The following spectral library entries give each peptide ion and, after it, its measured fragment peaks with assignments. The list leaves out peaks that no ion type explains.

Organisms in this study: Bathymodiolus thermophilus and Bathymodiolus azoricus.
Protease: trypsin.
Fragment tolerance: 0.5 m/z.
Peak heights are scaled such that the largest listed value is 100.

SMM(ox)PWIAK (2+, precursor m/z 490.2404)
[191.07,18] [a2]
[218.15,5] [y2]
[219.08,14] [b2]
[366.17,14] [b3]
[381.40,50] [y6^2+]
[446.58,14] [y7^2+]
[481.40,57] [precursor-18^2+]
[614.42,85] [y5]
[615.41,24] [y5 M+1]
[761.47,100] [y6]
[833.44,5] [b7]
Assignment confidence: very high, 98%

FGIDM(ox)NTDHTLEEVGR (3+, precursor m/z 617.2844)
[460.38,10] [y4]
[524.34,31] [b9^2+]
[549.54,28] [y14^3+]
[589.53,23] [y5]
[709.56,39] [y12^2+]
[767.12,100] [y13^2+]
[823.63,41] [y14^2+]
[852.20,53] [y15^2+]
Assignment confidence: very high, 99%